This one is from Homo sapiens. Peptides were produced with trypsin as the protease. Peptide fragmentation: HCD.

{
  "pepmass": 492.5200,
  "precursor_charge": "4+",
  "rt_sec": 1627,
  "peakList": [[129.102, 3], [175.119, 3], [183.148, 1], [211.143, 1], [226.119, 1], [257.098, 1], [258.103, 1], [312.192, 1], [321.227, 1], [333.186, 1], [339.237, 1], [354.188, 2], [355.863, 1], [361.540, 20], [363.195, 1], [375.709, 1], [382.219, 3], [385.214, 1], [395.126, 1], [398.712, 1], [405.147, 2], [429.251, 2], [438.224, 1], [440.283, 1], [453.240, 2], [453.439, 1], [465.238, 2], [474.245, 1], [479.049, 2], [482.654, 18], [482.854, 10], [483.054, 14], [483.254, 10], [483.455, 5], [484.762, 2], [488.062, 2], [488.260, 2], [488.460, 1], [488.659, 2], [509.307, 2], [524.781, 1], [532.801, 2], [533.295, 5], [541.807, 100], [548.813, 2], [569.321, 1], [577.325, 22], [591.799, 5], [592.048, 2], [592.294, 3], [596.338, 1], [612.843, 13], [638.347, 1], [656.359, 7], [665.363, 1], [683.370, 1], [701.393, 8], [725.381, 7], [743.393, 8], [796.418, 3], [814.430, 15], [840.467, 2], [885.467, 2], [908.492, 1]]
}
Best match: (+42.01)-KPLTSSSAAPQRPISTQR
Estimated confidence: 90%
Alternative assignments: n/a
Modified residues: acetylation on the N-terminus; Formula: C83H143N27O28; Theoretical neutral mass: 1966.0596 Da; Precursor error: -4.4 ppm; Intensity explained: 71%; Bond coverage: 7 of 17; Precursor neutral mass: 1966.051 Da; Order not shown by the fragments: K1-S6, P10-Q11, P13-Q17
Fragment annotation:
175.119	y1
183.148	internal PL-CO
211.143	internal PL
226.119	internal PQ
312.192	internal PLT
361.540	y9 3+
363.195	b7-H2O 2+
382.219	internal PQR
398.712	b8-H2O 2+
429.251	y7 2+
483.254	b10-NH3 2+
484.762	y8-NH3 2+
488.260	p-NH3 4+
532.801	y9-H2O 2+
533.295	y9-NH3 2+
541.807	y9 2+
577.325	y10 2+
612.843	y11 2+
638.347	b6-H2O
656.359	b6
701.393	y6
725.381	b7-H2O
743.393	b7
796.418	b8-H2O
814.430	b8
840.467	y7-NH3
885.467	b9